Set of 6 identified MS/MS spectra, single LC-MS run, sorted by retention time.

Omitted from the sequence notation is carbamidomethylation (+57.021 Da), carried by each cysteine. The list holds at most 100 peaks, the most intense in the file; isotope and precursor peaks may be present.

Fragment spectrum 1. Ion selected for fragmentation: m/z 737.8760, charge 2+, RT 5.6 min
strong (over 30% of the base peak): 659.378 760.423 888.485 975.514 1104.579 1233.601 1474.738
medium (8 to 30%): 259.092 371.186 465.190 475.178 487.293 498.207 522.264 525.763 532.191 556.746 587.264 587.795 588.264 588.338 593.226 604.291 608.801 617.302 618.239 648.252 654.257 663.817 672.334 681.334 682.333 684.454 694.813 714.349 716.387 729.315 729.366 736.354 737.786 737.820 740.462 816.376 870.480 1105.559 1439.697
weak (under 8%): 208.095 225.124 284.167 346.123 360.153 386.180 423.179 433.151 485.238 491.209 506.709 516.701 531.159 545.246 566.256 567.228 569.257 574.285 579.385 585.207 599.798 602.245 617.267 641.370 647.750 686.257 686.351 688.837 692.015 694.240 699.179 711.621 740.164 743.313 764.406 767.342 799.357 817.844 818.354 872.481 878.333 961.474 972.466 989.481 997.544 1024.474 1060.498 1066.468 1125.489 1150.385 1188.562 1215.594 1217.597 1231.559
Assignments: 487.29 [y4], 588.34 [y5 +T], 659.38 [y6 +A], 760.42 [y7 +T], 888.49 [y8 +Q], 975.51 [y9 +S], 1233.60 [y11 +EE], 617.30 [y11^2], 681.33 [y12^2 +Q], 371.19 [b3 +LQE], 587.26 [b5 +ES], 816.38 [b7 +QT], 641.37 [y6-H2O], 870.48 [y8-H2O], 1215.59 [y11-H2O], 672.33 [y12-H2O^2], 225.12 [b2-NH3], 569.26 [b5-H2O], 729.37 [parent-NH3^2], 1474.74 [parent], 259.09 [internal EE], 346.12 [internal EES]
Peptide: LQEESQTATAQLR, probability 99%
Mods: none; Bonds covered: 9 of 12; Source protein: Signal-induced proliferation-associated 1-like protein 2 (Sipa1l2, Q80TE4)

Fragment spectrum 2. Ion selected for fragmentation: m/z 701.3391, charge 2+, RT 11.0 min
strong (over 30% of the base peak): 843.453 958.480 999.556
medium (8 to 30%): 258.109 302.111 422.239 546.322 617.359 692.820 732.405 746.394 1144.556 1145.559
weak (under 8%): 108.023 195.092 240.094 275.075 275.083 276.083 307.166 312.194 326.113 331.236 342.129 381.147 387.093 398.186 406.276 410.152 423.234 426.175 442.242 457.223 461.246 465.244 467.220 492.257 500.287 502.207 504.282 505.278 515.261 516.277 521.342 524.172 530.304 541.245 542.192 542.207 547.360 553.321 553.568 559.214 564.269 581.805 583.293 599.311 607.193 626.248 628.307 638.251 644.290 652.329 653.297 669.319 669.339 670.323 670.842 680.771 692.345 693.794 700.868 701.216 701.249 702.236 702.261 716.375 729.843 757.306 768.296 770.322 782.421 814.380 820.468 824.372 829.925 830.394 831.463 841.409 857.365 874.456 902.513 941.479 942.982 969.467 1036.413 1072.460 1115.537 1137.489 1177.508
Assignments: 504.28 [y4], 617.36 [y5 +I], 746.39 [y6 +E], 843.45 [y7 +P], 422.24 [y7^2], 958.48 [y8 +D], 1144.56 [y9 +W], 258.11 [b2 +EQ], 559.21 [b4 +WD], 564.27 [y9-NH3^2], 628.31 [y10-NH3^2], 240.09 [b2-H2O], 426.18 [b3-H2O], 542.19 [b4-NH3], 638.25 [b5-H2O], 768.30 [b6-NH3], 692.82 [parent-NH3^2], 342.13 [internal DPE], 669.34 [internal PEIIES], 1145.56 [y9 13C]
Peptide: EQWDPEIIESR, probability 99%
Mods: none; Bonds covered: 6 of 10; Source protein: Adenylate kinase 9 (Ak9, G3UYQ4)

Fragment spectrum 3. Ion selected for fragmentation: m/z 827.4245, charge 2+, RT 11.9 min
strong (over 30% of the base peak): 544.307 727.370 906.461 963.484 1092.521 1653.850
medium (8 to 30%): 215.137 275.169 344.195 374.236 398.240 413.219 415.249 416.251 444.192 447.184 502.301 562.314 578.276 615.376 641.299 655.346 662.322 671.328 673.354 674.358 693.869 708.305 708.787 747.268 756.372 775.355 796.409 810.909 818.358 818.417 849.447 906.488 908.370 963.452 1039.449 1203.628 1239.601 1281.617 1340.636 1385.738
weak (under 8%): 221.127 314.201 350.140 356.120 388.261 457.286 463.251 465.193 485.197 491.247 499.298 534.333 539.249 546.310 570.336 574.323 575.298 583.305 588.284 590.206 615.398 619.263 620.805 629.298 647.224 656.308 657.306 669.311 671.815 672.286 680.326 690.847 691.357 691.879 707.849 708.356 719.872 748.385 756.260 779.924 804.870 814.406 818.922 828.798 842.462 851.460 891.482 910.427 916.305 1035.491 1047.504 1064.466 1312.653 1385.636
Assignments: 275.17 [y2 +QK], 374.24 [y3 +V], 502.30 [y4 +Q], 615.38 [y5 +I], 849.45 [y7 +SM[Oxidation]], 906.46 [y8 +G], 963.48 [y9 +G], 1092.52 [y10 +E], 1239.60 [y11 +F], 1340.64 [y12 +T], 727.37 [y13^2 +I], 314.20 [b3 +SLI], 415.25 [b4 +T], 562.31 [b5 +F], 691.36 [b6 +E], 748.39 [b7 +G], 1039.45 [b10 +GSM[Oxidation]], 842.46 [y8-CH4SO], 662.32 [y12-NH3^2], 544.31 [b5-H2O], 673.35 [b6-H2O], 818.42 [parent-H2O^2], 215.14 [internal IT], 491.25 [internal ITFE], 674.36 [b6-H2O 13C], 818.92 [parent-H2O^2 13C]
Peptide: SLITFEGGSM[Oxidation]IQVQK, probability 99%
Mods: oxidation on M10; Bonds covered: 11 of 14; Source protein: Fatty acid-binding protein 9 (Fabp9, O08716)

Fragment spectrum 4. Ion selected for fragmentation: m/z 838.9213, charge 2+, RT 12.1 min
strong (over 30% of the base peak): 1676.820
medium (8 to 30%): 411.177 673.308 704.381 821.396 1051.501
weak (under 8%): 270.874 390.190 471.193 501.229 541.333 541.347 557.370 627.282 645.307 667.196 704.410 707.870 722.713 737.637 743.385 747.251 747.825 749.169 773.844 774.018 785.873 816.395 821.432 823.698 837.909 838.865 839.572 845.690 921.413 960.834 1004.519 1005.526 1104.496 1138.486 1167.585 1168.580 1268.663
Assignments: 541.35 [y5], 1004.52 [y8 +YNW], 1167.59 [y9 +Y], 411.18 [b3 +LCH], 673.31 [b5 +VY], 1676.82 [parent], 1005.53 [y8 13C], 1168.58 [y9 13C]
Peptide: LCHVYYNWPGVIR, probability 90%
Mods: only the fixed ones; Bonds covered: 4 of 12; Source protein: Piwi-like protein 1 (Piwil1, Q9JMB7)

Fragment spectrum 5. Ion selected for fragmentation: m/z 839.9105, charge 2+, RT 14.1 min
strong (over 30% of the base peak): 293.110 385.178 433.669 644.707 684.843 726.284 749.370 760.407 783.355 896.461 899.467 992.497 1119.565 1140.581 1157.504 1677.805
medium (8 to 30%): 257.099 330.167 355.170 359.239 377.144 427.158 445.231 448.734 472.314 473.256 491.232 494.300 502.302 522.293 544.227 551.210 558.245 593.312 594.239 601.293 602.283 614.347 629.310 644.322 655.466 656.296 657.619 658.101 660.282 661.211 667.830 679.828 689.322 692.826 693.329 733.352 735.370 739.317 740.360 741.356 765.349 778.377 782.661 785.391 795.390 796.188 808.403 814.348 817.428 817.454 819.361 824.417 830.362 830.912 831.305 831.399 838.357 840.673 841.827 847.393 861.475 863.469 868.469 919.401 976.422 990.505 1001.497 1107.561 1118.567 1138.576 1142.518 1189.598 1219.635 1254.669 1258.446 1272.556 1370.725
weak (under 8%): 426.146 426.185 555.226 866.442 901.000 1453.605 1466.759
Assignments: 359.24 [y3 +AIR], 472.31 [y4 +L], 760.41 [y6 +CQ], 861.48 [y7 +T], 990.51 [y8 +E], 1118.57 [y9 +Q], 1189.60 [y10 +A], 377.14 [b3 +DFN], 689.32 [b6 +LAQ], 919.40 [b8 +ET], 830.91 [parent-H2O^2], 831.40 [parent-NH3^2], 1119.57 [y9 13C]
Peptide: DFNLAQETCQLAIR, probability 90%
Mods: only the fixed ones; Bonds covered: 8 of 13; Source protein: Outer dynein arm-docking complex subunit 2 (Odad2, B2RY50)

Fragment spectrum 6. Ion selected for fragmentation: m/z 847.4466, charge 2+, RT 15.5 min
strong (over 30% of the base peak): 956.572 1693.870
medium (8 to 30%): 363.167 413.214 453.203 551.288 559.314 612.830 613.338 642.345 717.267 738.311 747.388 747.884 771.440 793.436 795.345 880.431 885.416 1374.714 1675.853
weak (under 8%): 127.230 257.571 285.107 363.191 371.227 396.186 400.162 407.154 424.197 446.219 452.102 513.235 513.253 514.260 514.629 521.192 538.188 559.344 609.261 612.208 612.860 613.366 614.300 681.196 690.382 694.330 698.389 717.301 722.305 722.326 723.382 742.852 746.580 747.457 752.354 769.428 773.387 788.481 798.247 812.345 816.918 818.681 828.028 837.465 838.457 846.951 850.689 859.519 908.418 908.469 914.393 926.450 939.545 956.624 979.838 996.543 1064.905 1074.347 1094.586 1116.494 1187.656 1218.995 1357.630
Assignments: 788.48 [y7], 859.52 [y8 +A], 956.57 [y9 +P], 747.39 [y13^2], 609.26 [b5], 738.31 [b6 +E], 939.55 [y9-NH3], 1693.87 [parent], 747.88 [y13^2 13C]
Peptide: SIFCTEPASNLLTLK, probability 90%
Mods: only the fixed ones; Bonds covered: 5 of 14; Source protein: Adenosine deaminase domain-containing protein 1 (Adad1, Q5SUE7)

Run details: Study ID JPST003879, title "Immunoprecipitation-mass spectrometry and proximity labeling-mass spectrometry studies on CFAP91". Biological source: Mus musculus. The sample: method: nanoLC-MS/MS, timsTOF Pro. Protein digestion was performed with trypsin.